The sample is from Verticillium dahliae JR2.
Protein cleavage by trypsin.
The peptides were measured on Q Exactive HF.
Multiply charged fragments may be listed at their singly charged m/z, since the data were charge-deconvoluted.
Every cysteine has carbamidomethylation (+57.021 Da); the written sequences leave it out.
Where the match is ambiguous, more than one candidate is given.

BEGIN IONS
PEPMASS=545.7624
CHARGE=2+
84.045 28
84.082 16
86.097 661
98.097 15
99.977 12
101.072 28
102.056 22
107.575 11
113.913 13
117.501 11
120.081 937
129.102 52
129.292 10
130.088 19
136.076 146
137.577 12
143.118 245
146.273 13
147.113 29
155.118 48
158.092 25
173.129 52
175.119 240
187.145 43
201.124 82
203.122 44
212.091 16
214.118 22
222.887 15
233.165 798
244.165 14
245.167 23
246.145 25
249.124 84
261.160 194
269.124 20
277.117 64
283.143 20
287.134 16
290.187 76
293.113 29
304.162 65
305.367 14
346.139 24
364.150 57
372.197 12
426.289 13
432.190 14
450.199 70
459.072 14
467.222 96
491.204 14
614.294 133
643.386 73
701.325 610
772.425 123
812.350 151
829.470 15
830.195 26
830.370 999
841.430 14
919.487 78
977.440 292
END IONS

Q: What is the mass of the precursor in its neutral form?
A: 1089.510 Da, found by subtracting 1.00728 from the m/z and multiplying the difference by 2.

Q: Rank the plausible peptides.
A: LFESFYER
Probability correct: 0.99
Alternative assignments: none

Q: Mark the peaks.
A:
y6 830.370
F immonium 120.081
a2 233.165
L/I immonium 86.097
y5 701.325
y7 977.440
y1 175.119
b2 261.160
y6-H2O 812.350
Y immonium 136.076
y4 614.294
y3 467.222
internal-FE-CO 249.124
y3-NH3 450.199
y2 304.162
internal-FE 277.117
internal-FES 364.150
internal-YE 293.113
E-H2O immonium 84.045
y1-NH3 158.092
internal-FES-H2O 346.139
E immonium 102.056
y2-NH3 287.134

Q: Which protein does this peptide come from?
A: aspartyl aminopeptidase (BJF96_g8900, A0AA44WB38), residues 481 to 488 (other genes whose proteins hold it: 1).

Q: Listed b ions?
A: b2.